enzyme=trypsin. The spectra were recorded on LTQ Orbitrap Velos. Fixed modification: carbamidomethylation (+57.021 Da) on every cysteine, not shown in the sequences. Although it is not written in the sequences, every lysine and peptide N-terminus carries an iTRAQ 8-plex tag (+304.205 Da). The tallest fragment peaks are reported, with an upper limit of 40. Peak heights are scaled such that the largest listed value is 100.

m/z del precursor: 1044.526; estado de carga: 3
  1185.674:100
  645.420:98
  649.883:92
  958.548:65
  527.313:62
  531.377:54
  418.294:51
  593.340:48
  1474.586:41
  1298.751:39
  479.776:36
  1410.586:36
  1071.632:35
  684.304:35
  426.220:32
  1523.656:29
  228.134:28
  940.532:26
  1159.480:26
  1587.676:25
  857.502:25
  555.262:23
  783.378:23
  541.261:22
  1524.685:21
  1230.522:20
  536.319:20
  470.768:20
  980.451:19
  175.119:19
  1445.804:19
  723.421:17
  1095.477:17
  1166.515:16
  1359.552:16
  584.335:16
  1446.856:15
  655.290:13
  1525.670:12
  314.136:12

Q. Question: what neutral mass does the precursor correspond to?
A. Mass (neutral) 3130.556 Da, computed as (m/z − 1.00728) × 3.

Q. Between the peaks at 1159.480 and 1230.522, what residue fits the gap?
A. Peak-to-peak difference 71.042; matches alanine (A), residue mass 71.037.

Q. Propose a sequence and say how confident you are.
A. IINPDTINIFVLDEADNM(ox)VEEGGHR (confidence 99%)

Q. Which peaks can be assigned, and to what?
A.
| m/z | ion |
|---|---|
| 175.119 | y1 |
| 426.220 | y4 |
| 555.262 | y5 |
| 684.304 | y6 |
| 783.378 | y7 |
| 1159.480 | y10 |
| 1230.522 | y11 |
| 1359.552 | y12 |
| 1474.586 | y13 |
| 1587.676 | y14 |
| 418.294 | b1 |
| 531.377 | b2 |
| 645.420 | b3 |
| 857.502 | b5 |
| 958.548 | b6 |
| 1071.632 | b7 |
| 1185.674 | b8 |
| 1298.751 | b9 |
| 1445.804 | b10 |
| 980.451 | y9-64 |
| 1095.477 | y10-64 |
| 1166.515 | y11-64 |
| 1410.586 | y13-64 |
| 940.532 | b6-18 |
| 228.134 | int(IN) |
| 314.136 | int(PDT) |
| 541.261 | int(PDTIN) |

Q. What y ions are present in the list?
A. y1, y4, y5, y6, y7, y10, y11, y12, y13 and y14.